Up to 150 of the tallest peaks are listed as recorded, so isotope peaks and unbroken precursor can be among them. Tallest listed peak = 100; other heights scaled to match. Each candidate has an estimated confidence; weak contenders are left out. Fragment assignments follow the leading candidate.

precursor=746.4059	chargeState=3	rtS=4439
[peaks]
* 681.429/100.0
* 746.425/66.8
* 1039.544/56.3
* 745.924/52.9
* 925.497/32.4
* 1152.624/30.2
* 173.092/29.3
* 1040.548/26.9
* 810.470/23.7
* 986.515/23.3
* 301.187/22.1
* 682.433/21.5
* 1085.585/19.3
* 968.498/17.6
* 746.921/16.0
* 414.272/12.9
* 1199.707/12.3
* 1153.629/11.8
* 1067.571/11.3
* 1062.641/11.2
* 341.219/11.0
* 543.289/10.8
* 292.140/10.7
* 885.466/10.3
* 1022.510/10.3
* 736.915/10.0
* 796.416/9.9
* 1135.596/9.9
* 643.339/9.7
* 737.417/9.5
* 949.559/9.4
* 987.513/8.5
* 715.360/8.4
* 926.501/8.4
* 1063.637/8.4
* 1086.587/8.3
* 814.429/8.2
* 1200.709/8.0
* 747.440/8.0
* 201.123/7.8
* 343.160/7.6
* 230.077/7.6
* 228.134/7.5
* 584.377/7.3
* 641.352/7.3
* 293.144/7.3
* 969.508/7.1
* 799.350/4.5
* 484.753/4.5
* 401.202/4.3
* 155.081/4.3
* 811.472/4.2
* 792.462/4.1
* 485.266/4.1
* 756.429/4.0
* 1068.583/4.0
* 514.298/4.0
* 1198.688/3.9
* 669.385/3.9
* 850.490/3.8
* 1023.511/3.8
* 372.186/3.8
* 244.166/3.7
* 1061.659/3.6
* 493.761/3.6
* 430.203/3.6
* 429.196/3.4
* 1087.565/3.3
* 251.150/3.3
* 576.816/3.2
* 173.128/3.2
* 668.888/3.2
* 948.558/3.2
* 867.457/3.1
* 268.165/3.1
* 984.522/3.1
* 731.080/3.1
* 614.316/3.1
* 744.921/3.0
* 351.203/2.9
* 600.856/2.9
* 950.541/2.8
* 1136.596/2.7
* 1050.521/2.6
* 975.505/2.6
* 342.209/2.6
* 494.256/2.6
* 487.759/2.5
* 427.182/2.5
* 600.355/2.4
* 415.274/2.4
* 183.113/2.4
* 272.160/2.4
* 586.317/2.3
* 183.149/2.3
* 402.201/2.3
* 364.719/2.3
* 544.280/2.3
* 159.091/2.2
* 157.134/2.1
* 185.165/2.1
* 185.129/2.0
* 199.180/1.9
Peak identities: 681.429 [y7], 1039.544 [y10], 925.497 [y9], 1152.624 [y11], 173.092 [b2], 1040.548 [y10 isotope], 810.470 [y8], 986.515 [b8], 301.187 [y3], 682.433 [y7 isotope], 1085.585 [b9], 968.498 [b8-H2O], 414.272 [y4], 1153.629 [y11 isotope], 1067.571 [b9-H2O], 341.219 [y7²⁺], 885.466 [b7], 1022.510 [y10-NH3], 1135.596 [y11-NH3], 643.339 [b5], 987.513 [b8 isotope], 926.501 [y9 isotope], 1086.587 [b9 isotope], 201.123 [int. TV], 343.160 [int. LND], 230.077 [int. ND], 228.134 [int. LN], 584.377 [y6], 969.508 [b8-H2O isotope], 484.753 [b8-H2O²⁺], 155.081 [b2-H2O], 811.472 [y8 isotope], 792.462 [y8-H2O], 756.429 [b6], 1068.583 [b9-H2O isotope], 514.298 [b4], 1023.511 [y10-NH3 isotope], 372.186 [int. K(gg)E], 244.166 [y2], 493.761 [b8²⁺], 576.816 [y11²⁺], 173.128 [int. TV-CO], 867.457 [b7-H2O], 268.165 [int. PGL], 614.316 [int. K(gg)ELE], 1136.596 [y11-NH3 isotope], 415.274 [y4 isotope], 183.113 [int. TV-H2O], 272.160 [b3]
Best candidate: TAVK(gg)ELETVLNDEPGLLGPK
Reliability: firm
Molecular formula: C98H165N25O34
Error: +0.4 ppm
Share of listed intensity explained: 62%
Bonds covered: 16 of 19
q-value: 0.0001
Organism: Mus musculus
Observed mass: 2236.196 Da
Residues whose order the peaks leave open: T1-A2, G15-L16, P19-K20

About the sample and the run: Source organism: Mus musculus. Urea lysis, DTT reduction, iodoacetamide alkylation, trypsin digestion, C18 desalting, K-ε-GG antibody enrichment (PTMScan); nanoLC on 30 cm C18 column, Q Exactive Plus data-dependent top 10, positive mode. Experimental condition: material: macrophages; treatment: interleukin-4; extract: K-ε-GG ubiquitin remnant peptide enrichment. Digestion enzyme: trypsin. Fragmentation | HCD.